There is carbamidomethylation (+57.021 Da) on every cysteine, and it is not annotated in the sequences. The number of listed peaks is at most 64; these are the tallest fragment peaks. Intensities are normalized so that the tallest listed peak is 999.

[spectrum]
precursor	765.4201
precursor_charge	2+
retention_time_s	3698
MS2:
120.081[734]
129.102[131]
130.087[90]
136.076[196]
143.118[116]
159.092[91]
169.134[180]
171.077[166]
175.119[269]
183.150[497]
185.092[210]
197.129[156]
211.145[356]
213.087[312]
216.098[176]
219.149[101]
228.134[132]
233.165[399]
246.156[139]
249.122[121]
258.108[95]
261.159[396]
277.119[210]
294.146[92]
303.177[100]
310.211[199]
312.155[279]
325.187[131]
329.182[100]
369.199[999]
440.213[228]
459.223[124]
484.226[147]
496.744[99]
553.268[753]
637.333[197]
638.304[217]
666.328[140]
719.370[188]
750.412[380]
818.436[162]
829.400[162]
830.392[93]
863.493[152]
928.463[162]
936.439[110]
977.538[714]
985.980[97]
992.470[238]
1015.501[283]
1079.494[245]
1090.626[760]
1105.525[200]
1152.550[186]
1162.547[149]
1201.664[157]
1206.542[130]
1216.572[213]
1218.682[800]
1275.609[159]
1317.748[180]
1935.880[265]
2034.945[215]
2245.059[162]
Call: DPVQLNLLYVQ[Deamidated]AR
Estimated confidence: 0.95
Chemical formula: C69H112N18O21
Monoisotopic mass: 1528.8249 Da
Precursor error: +0.5 ppm
Share of listed intensity explained: 33%
Backbone bonds with an ion: 9 of 12
Measured neutral mass: 1528.826 Da
Marked peaks: 175.119 y1, 246.156 y2, 637.333 y5, 750.412 y6, 863.493 y7, 977.538 y8, 1090.626 y9, 1218.682 y10, 1317.748 y11, 213.087 b2, 312.155 b3, 440.213 b4, 1201.664 y10-NH3, 294.146 b3-H2O, 185.092 a2, 325.187 int. PVQ, 136.076 Imm-Y

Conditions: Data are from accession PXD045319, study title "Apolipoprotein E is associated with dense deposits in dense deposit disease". The sample originates from Homo sapiens. Experimental condition: material: laser-microdissected glomeruli (FFPE kidney biopsy). Protease: trypsin.